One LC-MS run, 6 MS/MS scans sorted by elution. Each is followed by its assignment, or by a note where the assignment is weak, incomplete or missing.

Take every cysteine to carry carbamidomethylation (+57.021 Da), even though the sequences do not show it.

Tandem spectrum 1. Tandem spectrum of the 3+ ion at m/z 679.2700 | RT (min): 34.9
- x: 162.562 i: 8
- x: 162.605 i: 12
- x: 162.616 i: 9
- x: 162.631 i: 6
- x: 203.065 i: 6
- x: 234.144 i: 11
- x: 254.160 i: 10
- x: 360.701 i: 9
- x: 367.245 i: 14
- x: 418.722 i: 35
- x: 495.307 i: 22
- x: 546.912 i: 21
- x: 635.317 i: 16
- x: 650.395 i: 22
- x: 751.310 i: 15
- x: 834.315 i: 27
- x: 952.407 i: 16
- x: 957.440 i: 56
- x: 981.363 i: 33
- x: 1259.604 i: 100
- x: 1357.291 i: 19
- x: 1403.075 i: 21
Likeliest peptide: RPLQM[Oxidation]EGEFS[Phospho]DDDADSK - 80%; alternatively RPLQM[Oxidation]EGEFSDDDADS[Phospho]K - 10%
Measured neutral mass: 2034.788 Da
Fragment annotation for the leading candidate:
- x: 162.562 i: 8 annotation: n/a
- x: 162.605 i: 12 annotation: n/a
- x: 162.616 i: 9 annotation: n/a
- x: 162.631 i: 6 annotation: n/a
- x: 203.065 i: 6 annotation: n/a
- x: 234.144 i: 11 annotation: y_2
- x: 254.160 i: 10 annotation: b_2
- x: 360.701 i: 9 annotation: n/a
- x: 367.245 i: 14 annotation: b_3
- x: 418.722 i: 35 annotation: n/a
- x: 495.307 i: 22 annotation: b_4
- x: 546.912 i: 21 annotation: n/a
- x: 635.317 i: 16 annotation: n/a
- x: 650.395 i: 22 annotation: n/a
- x: 751.310 i: 15 annotation: n/a
- x: 834.315 i: 27 annotation: y_8-98
- x: 952.407 i: 16 annotation: n/a
- x: 957.440 i: 56 annotation: b_8
- x: 981.363 i: 33 annotation: n/a
- x: 1259.604 i: 100 annotation: n/a
- x: 1357.291 i: 19 annotation: n/a
- x: 1403.075 i: 21 annotation: n/a

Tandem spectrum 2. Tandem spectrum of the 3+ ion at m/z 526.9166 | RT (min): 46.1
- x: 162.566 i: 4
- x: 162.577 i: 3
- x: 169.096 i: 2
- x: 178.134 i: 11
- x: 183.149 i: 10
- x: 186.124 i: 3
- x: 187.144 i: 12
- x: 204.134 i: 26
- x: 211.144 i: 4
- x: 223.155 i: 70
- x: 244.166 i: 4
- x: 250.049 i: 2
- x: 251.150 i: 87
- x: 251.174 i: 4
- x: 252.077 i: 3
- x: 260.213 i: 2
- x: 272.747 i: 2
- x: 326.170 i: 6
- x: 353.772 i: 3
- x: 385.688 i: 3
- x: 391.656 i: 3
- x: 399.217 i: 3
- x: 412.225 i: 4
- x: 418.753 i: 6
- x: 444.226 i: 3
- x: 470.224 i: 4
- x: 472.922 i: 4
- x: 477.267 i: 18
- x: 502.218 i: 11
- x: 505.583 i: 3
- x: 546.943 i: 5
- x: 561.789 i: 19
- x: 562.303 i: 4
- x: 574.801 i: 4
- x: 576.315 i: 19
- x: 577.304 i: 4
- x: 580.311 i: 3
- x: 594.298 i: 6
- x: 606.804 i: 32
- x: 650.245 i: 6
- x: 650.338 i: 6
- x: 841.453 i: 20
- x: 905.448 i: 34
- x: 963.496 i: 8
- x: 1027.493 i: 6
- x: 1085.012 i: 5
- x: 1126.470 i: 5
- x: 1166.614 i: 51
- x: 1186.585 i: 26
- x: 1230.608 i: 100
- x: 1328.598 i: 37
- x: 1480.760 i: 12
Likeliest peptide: HLPIDLRTS[Phospho]M[Oxidation]DGK - 60%; alternatively HLPIDLRT[Phospho]SM[Oxidation]DGK - 30%
Measured neutral mass: 1577.728 Da
Fragment annotation for the leading candidate:
- x: 162.566 i: 4 annotation: n/a
- x: 162.577 i: 3 annotation: n/a
- x: 169.096 i: 2 annotation: n/a
- x: 178.134 i: 11 annotation: n/a
- x: 183.149 i: 10 annotation: internal LP-28
- x: 186.124 i: 3 annotation: y_2-18
- x: 187.144 i: 12 annotation: n/a
- x: 204.134 i: 26 annotation: y_2
- x: 211.144 i: 4 annotation: internal LP
- x: 223.155 i: 70 annotation: a_2
- x: 244.166 i: 4 annotation: n/a
- x: 250.049 i: 2 annotation: n/a
- x: 251.150 i: 87 annotation: b_2
- x: 251.174 i: 4 annotation: n/a
- x: 252.077 i: 3 annotation: n/a
- x: 260.213 i: 2 annotation: n/a
- x: 272.747 i: 2 annotation: n/a
- x: 326.170 i: 6 annotation: internal PID
- x: 353.772 i: 3 annotation: n/a
- x: 385.688 i: 3 annotation: n/a
- x: 391.656 i: 3 annotation: n/a
- x: 399.217 i: 3 annotation: n/a
- x: 412.225 i: 4 annotation: n/a
- x: 418.753 i: 6 annotation: n/a
- x: 444.226 i: 3 annotation: n/a
- x: 470.224 i: 4 annotation: n/a
- x: 472.922 i: 4 annotation: n/a
- x: 477.267 i: 18 annotation: n/a
- x: 502.218 i: 11 annotation: y_8^2
- x: 505.583 i: 3 annotation: precursor-64^3
- x: 546.943 i: 5 annotation: n/a
- x: 561.789 i: 19 annotation: n/a
- x: 562.303 i: 4 annotation: n/a
- x: 574.801 i: 4 annotation: n/a
- x: 576.315 i: 19 annotation: b_5
- x: 577.304 i: 4 annotation: n/a
- x: 580.311 i: 3 annotation: n/a
- x: 594.298 i: 6 annotation: n/a
- x: 606.804 i: 32 annotation: n/a
- x: 650.245 i: 6 annotation: n/a
- x: 650.338 i: 6 annotation: n/a
- x: 841.453 i: 20 annotation: n/a
- x: 905.448 i: 34 annotation: y_8-98
- x: 963.496 i: 8 annotation: n/a
- x: 1027.493 i: 6 annotation: n/a
- x: 1085.012 i: 5 annotation: n/a
- x: 1126.470 i: 5 annotation: n/a
- x: 1166.614 i: 51 annotation: n/a
- x: 1186.585 i: 26 annotation: n/a
- x: 1230.608 i: 100 annotation: y_11-98
- x: 1328.598 i: 37 annotation: y_11
- x: 1480.760 i: 12 annotation: n/a

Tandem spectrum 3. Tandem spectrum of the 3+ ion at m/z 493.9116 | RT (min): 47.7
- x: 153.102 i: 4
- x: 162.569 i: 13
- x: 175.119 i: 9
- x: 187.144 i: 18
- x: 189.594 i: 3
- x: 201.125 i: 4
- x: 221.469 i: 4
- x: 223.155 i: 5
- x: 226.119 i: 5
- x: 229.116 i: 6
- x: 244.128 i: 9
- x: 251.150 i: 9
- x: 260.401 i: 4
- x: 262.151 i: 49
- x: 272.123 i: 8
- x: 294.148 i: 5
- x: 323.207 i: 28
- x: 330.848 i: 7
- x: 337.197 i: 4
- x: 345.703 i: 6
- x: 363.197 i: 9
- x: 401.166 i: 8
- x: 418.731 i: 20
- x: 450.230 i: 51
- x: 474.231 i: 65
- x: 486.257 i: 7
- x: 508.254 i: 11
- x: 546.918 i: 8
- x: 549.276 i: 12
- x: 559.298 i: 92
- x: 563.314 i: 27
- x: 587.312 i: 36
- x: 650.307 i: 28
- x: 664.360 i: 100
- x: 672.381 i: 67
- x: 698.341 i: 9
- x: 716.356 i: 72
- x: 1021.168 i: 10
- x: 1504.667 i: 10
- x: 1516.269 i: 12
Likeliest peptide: HLTSS[Phospho]PITLSTSR - 70%; alternatively HLTS[Phospho]SPITLSTSR - 15%; alternatively HLT[Phospho]SSPITLSTSR - 10%
Measured neutral mass: 1478.713 Da
Fragment annotation for the leading candidate:
- x: 153.102 i: 4 annotation: n/a
- x: 162.569 i: 13 annotation: n/a
- x: 175.119 i: 9 annotation: y_1
- x: 187.144 i: 18 annotation: n/a
- x: 189.594 i: 3 annotation: n/a
- x: 201.125 i: 4 annotation: n/a
- x: 221.469 i: 4 annotation: n/a
- x: 223.155 i: 5 annotation: a_2
- x: 226.119 i: 5 annotation: n/a
- x: 229.116 i: 6 annotation: n/a
- x: 244.128 i: 9 annotation: n/a
- x: 251.150 i: 9 annotation: b_2
- x: 260.401 i: 4 annotation: n/a
- x: 262.151 i: 49 annotation: y_2
- x: 272.123 i: 8 annotation: n/a
- x: 294.148 i: 5 annotation: n/a
- x: 323.207 i: 28 annotation: n/a
- x: 330.848 i: 7 annotation: n/a
- x: 337.197 i: 4 annotation: n/a
- x: 345.703 i: 6 annotation: n/a
- x: 363.197 i: 9 annotation: y_3
- x: 401.166 i: 8 annotation: n/a
- x: 418.731 i: 20 annotation: n/a
- x: 450.230 i: 51 annotation: y_4
- x: 474.231 i: 65 annotation: n/a
- x: 486.257 i: 7 annotation: n/a
- x: 508.254 i: 11 annotation: b_5-98
- x: 546.918 i: 8 annotation: n/a
- x: 549.276 i: 12 annotation: n/a
- x: 559.298 i: 92 annotation: n/a
- x: 563.314 i: 27 annotation: y_5
- x: 587.312 i: 36 annotation: n/a
- x: 650.307 i: 28 annotation: n/a
- x: 664.360 i: 100 annotation: y_6
- x: 672.381 i: 67 annotation: n/a
- x: 698.341 i: 9 annotation: n/a
- x: 716.356 i: 72 annotation: n/a
- x: 1021.168 i: 10 annotation: n/a
- x: 1504.667 i: 10 annotation: n/a
- x: 1516.269 i: 12 annotation: n/a

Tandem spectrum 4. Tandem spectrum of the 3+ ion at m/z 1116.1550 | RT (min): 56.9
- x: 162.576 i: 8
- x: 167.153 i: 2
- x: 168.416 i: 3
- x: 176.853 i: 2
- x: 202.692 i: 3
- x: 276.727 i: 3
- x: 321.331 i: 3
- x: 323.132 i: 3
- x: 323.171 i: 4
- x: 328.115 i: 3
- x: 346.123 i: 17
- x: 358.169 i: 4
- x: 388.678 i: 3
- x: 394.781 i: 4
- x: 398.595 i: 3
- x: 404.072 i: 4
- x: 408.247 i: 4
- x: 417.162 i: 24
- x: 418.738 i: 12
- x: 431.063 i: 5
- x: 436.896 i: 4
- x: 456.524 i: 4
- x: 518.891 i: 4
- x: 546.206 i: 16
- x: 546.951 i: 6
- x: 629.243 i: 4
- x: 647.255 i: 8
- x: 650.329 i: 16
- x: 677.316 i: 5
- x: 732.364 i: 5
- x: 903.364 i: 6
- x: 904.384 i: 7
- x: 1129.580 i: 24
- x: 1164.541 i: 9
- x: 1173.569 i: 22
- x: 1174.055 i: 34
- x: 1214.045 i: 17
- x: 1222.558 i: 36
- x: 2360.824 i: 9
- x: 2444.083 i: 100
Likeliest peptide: [Acetyl]-SSEAETQQPPQPAADAESPSS[Phospho]PSSPAATAGDKK - 30%; alternatively [Acetyl]-SSEAETQQPPQPAADAES[Phospho]PSSPSSPAATAGDKK - 20%; alternatively [Acetyl]-SSEAETQQPPQPAADAESPS[Phospho]SPSSPAATAGDKK - 5%
Measured neutral mass: 3345.443 Da
Fragment annotation for the leading candidate:
- x: 162.576 i: 8 annotation: n/a
- x: 167.153 i: 2 annotation: n/a
- x: 168.416 i: 3 annotation: n/a
- x: 176.853 i: 2 annotation: n/a
- x: 202.692 i: 3 annotation: n/a
- x: 276.727 i: 3 annotation: n/a
- x: 321.331 i: 3 annotation: n/a
- x: 323.132 i: 3 annotation: n/a
- x: 323.171 i: 4 annotation: internal QPP
- x: 328.115 i: 3 annotation: b_3-18
- x: 346.123 i: 17 annotation: b_3
- x: 358.169 i: 4 annotation: internal TQQ
- x: 388.678 i: 3 annotation: n/a
- x: 394.781 i: 4 annotation: n/a
- x: 398.595 i: 3 annotation: n/a
- x: 404.072 i: 4 annotation: n/a
- x: 408.247 i: 4 annotation: n/a
- x: 417.162 i: 24 annotation: b_4
- x: 418.738 i: 12 annotation: n/a
- x: 431.063 i: 5 annotation: n/a
- x: 436.896 i: 4 annotation: n/a
- x: 456.524 i: 4 annotation: n/a
- x: 518.891 i: 4 annotation: n/a
- x: 546.206 i: 16 annotation: b_5
- x: 546.951 i: 6 annotation: n/a
- x: 629.243 i: 4 annotation: b_6-18
- x: 647.255 i: 8 annotation: b_6
- x: 650.329 i: 16 annotation: n/a
- x: 677.316 i: 5 annotation: n/a
- x: 732.364 i: 5 annotation: n/a
- x: 903.364 i: 6 annotation: b_8
- x: 904.384 i: 7 annotation: n/a
- x: 1129.580 i: 24 annotation: y_12
- x: 1164.541 i: 9 annotation: n/a
- x: 1173.569 i: 22 annotation: y_25-98^2
- x: 1174.055 i: 34 annotation: n/a
- x: 1214.045 i: 17 annotation: y_25-17^2
- x: 1222.558 i: 36 annotation: y_25^2
- x: 2360.824 i: 9 annotation: n/a
- x: 2444.083 i: 100 annotation: y_25

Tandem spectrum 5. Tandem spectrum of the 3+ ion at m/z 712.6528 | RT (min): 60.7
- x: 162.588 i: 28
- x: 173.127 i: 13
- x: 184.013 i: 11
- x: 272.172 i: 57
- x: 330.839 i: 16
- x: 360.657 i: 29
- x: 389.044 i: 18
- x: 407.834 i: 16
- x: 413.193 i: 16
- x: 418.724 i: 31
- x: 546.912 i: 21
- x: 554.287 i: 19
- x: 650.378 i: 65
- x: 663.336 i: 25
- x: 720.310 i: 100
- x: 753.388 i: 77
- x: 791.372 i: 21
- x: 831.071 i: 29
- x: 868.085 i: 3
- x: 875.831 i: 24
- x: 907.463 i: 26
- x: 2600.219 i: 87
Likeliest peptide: AEERPVAPGLSQT[Phospho]PPSS[Phospho]PR - 60%; alternatively AEERPVAPGLS[Phospho]QTPPSS[Phospho]PR - 25%
Measured neutral mass: 2134.937 Da
Fragment annotation for the leading candidate:
- x: 162.588 i: 28 annotation: n/a
- x: 173.127 i: 13 annotation: n/a
- x: 184.013 i: 11 annotation: n/a
- x: 272.172 i: 57 annotation: y_2
- x: 330.839 i: 16 annotation: n/a
- x: 360.657 i: 29 annotation: y_6^2
- x: 389.044 i: 18 annotation: n/a
- x: 407.834 i: 16 annotation: n/a
- x: 413.193 i: 16 annotation: n/a
- x: 418.724 i: 31 annotation: n/a
- x: 546.912 i: 21 annotation: n/a
- x: 554.287 i: 19 annotation: n/a
- x: 650.378 i: 65 annotation: n/a
- x: 663.336 i: 25 annotation: n/a
- x: 720.310 i: 100 annotation: y_6
- x: 753.388 i: 77 annotation: b_7
- x: 791.372 i: 21 annotation: n/a
- x: 831.071 i: 29 annotation: n/a
- x: 868.085 i: 3 annotation: n/a
- x: 875.831 i: 24 annotation: n/a
- x: 907.463 i: 26 annotation: b_9
- x: 2600.219 i: 87 annotation: n/a

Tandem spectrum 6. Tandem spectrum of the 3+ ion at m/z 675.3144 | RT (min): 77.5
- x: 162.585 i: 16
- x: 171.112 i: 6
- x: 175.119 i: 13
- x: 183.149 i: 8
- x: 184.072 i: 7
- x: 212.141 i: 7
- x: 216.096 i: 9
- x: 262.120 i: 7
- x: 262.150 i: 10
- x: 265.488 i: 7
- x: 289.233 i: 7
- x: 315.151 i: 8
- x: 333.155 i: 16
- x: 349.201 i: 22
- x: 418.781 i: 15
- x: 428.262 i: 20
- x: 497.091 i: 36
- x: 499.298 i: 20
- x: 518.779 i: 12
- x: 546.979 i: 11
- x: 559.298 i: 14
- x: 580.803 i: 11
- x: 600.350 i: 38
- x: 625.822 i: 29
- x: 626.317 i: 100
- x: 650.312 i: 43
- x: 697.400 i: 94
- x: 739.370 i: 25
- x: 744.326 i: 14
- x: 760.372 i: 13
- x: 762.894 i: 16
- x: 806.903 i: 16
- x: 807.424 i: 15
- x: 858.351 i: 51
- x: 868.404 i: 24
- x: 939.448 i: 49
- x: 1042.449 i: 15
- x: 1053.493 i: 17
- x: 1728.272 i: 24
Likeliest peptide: RYGS[Phospho]LSNINAENSYLSR - 90%; alternatively RYGSLS[Phospho]NINAENSYLSR - 10%
PTMs: phosphorylation on S4
Share of listed intensity explained: 27%
Measured neutral mass: 2022.921 Da
Residues the ladder does not order: R1-N7, N12-L15
Fragment annotation for the leading candidate:
- x: 162.585 i: 16 annotation: n/a
- x: 171.112 i: 6 annotation: n/a
- x: 175.119 i: 13 annotation: y_1
- x: 183.149 i: 8 annotation: n/a
- x: 184.072 i: 7 annotation: n/a
- x: 212.141 i: 7 annotation: n/a
- x: 216.096 i: 9 annotation: n/a
- x: 262.120 i: 7 annotation: n/a
- x: 262.150 i: 10 annotation: y_2
- x: 265.488 i: 7 annotation: n/a
- x: 289.233 i: 7 annotation: n/a
- x: 315.151 i: 8 annotation: n/a
- x: 333.155 i: 16 annotation: n/a
- x: 349.201 i: 22 annotation: a_3
- x: 418.781 i: 15 annotation: n/a
- x: 428.262 i: 20 annotation: n/a
- x: 497.091 i: 36 annotation: n/a
- x: 499.298 i: 20 annotation: n/a
- x: 518.779 i: 12 annotation: n/a
- x: 546.979 i: 11 annotation: n/a
- x: 559.298 i: 14 annotation: b_5-98
- x: 580.803 i: 11 annotation: n/a
- x: 600.350 i: 38 annotation: n/a
- x: 625.822 i: 29 annotation: n/a
- x: 626.317 i: 100 annotation: n/a
- x: 650.312 i: 43 annotation: n/a
- x: 697.400 i: 94 annotation: n/a
- x: 739.370 i: 25 annotation: y_6
- x: 744.326 i: 14 annotation: n/a
- x: 760.372 i: 13 annotation: b_7-98
- x: 762.894 i: 16 annotation: n/a
- x: 806.903 i: 16 annotation: n/a
- x: 807.424 i: 15 annotation: n/a
- x: 858.351 i: 51 annotation: b_7
- x: 868.404 i: 24 annotation: y_7
- x: 939.448 i: 49 annotation: y_8
- x: 1042.449 i: 15 annotation: n/a
- x: 1053.493 i: 17 annotation: y_9
- x: 1728.272 i: 24 annotation: n/a

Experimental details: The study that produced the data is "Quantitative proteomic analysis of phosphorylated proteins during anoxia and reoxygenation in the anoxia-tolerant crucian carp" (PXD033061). The sample was sourced from Carassius carassius. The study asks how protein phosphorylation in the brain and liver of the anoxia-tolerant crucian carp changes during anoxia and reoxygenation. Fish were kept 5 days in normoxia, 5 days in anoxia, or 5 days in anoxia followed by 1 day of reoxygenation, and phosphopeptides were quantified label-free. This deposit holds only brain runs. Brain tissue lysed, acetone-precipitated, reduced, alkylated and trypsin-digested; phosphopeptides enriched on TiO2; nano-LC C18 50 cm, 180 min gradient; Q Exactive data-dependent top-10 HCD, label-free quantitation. Experimental condition: material: brain; extract: phosphopeptides (TiO2 enrichment). Proteins were proteolysed with trypsin. Spectrometer: Q Exactive.